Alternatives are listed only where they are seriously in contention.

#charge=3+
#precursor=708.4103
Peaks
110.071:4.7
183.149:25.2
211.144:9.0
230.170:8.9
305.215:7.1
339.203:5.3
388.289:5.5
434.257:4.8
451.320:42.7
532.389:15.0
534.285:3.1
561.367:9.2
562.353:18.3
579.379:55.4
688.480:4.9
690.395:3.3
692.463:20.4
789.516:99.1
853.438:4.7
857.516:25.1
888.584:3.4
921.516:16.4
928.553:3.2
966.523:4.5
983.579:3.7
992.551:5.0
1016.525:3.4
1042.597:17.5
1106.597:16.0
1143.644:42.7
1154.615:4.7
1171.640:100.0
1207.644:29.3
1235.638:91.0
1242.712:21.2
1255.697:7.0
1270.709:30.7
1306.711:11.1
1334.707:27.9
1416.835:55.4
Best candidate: [TMTpro]-RVM[Oxidation]VDANEVPIQK[TMTpro]
Est. probability: 99%
Modified residues: a TMTpro tag on the N-terminus, oxidation on M3 and a TMTpro tag on K13
Formula: C80[13C]14H161N21[15N]4O27S
Calculated mass: 2122.2066 Da
Mass error: +1.2 ppm
Share of listed intensity explained: 79%
Cleavages seen: 8 of 12
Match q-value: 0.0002
Observed mass: 2122.209 Da
Matched peaks: 451.320 is y1, 579.379 is y2, 692.463 is y3, 789.516 is y4, 888.584 is y5, 921.516 is b5, 992.551 is b6, 1106.597 is b7, 1235.638 is b8, 1334.707 is b9, 561.367 is y2-H2O, 562.353 is y2-NH3, 690.395 is b3-NH3, 857.516 is b5-CH4SO, 928.553 is b6-CH4SO, 1042.597 is b7-CH4SO, 1171.640 is b8-CH4SO, 1270.709 is b9-CH4SO, 532.389 is a2, 1207.644 is a8, 1306.711 is a9, 183.149 is int. PI-CO, 211.144 is int. PI, 339.203 is int. PIQ, 305.215 is cleaved tag

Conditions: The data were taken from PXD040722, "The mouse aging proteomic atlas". Sample species: Mus musculus. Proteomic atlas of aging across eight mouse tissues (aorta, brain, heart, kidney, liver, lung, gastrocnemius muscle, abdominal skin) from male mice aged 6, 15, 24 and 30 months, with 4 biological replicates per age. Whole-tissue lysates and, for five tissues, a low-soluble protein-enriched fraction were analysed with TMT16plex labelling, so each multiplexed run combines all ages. Digestion: trypsin. What were the spectra measured on? Orbitrap Fusion Lumos.